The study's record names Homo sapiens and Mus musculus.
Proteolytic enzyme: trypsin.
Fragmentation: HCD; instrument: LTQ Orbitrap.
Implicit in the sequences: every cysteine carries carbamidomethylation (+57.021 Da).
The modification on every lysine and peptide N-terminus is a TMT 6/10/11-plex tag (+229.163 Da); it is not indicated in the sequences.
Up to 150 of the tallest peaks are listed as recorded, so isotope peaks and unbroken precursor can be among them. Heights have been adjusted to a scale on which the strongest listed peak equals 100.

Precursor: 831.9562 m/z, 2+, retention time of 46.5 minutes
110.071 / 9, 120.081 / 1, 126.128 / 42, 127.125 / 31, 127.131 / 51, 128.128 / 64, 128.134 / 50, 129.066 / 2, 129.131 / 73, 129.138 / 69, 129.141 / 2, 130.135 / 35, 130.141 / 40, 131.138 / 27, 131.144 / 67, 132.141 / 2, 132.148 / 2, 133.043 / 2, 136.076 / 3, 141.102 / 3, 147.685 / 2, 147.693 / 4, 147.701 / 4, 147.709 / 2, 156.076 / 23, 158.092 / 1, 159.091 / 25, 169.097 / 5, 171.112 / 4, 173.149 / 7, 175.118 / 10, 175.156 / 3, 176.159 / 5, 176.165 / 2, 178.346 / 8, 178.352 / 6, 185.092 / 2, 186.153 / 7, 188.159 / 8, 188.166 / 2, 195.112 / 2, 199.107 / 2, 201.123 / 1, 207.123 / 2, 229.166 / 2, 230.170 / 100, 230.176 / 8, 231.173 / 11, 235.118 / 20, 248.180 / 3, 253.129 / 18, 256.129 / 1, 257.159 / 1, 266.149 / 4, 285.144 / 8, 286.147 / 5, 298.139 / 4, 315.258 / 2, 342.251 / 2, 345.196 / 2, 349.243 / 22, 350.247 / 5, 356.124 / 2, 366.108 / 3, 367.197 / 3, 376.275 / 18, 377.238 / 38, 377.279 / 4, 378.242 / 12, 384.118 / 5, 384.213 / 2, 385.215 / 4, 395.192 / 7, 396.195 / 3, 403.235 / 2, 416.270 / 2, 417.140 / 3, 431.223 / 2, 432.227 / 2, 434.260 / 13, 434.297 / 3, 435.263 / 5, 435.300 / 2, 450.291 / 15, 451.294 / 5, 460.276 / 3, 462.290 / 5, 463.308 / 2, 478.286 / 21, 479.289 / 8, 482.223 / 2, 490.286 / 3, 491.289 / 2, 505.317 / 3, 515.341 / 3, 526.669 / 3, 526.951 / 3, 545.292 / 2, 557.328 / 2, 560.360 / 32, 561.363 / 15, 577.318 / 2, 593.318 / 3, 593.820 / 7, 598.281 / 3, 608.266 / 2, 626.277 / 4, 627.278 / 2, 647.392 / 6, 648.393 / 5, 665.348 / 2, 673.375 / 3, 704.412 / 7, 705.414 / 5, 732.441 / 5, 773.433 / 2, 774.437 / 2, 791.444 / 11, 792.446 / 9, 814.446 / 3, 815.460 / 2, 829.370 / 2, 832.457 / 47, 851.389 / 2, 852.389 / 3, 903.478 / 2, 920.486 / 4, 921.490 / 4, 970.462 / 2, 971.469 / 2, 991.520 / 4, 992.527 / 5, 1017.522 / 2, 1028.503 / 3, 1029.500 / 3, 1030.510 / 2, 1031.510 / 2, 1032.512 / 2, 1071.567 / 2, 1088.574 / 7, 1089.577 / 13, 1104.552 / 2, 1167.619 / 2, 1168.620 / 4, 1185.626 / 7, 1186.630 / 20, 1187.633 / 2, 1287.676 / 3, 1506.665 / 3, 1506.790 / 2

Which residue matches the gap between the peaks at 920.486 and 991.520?
Measured gap 71.034 versus residue mass 71.037: a match to alanine (A).

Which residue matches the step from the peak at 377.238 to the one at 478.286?
The step is 101.048; threonine (T) has residue mass 101.048 and matches it.

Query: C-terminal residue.
Residue: lysine (K).

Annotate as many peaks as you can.
376.275 y1 +K | 463.308 y2 +S | 560.360 y3 +P | 647.392 y4 +S | 704.412 y5 +G | 791.444 y6 +S | 920.486 y7 +E | 991.520 y8 +A | 1088.574 y9 +P | 1185.626 y10 +P | 593.318 y10^2 | 377.238 b1 +F | 478.286 b2 +T | 773.433 y6-18 | 1167.619 y10-18 | 460.276 b2-18 | 557.328 b3-18 | 349.243 a1 | 450.291 a2 | 266.149 int. PPA | 298.139 int. PAE | 367.197 int. TPPA | 395.192 int. PPAE | 482.223 int. PPAES | 120.081 immonium F | 230.170 cleaved tag | 126.128 reporter | 127.125 reporter | 127.131 reporter | 128.128 reporter | 128.134 reporter | 129.131 reporter | 129.138 reporter | 129.141 reporter | 130.135 reporter | 130.141 reporter | 131.138 reporter | 131.144 reporter | 132.141 reporter M+1 | 132.148 reporter M+1 | 231.173 cleaved tag M+1 | 350.247 a1 M+1 | 377.279 y1 M+1 | 378.242 b1 M+1 | 396.195 int. PPAE M+1 | 451.294 a2 M+1 | 479.289 b2 M+1 | 561.363 y3 M+1 | 648.393 y4 M+1 | 705.414 y5 M+1 | 792.446 y6 M+1 | 921.490 y7 M+1

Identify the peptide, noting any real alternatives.
1. FTPPAESGSPSK | almost certain, 99%

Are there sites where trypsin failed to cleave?
Missed sites: 0.

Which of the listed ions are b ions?
b1 and b2.

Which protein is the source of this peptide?
Ras-associated and pleckstrin homology domains-containing protein 1 (RAPH1, Q70E73, Homo sapiens), residues 1004 to 1015.

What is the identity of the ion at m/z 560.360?
The peak at m/z 560.360 is y3: the last 3 residues (PSK), charge 1+.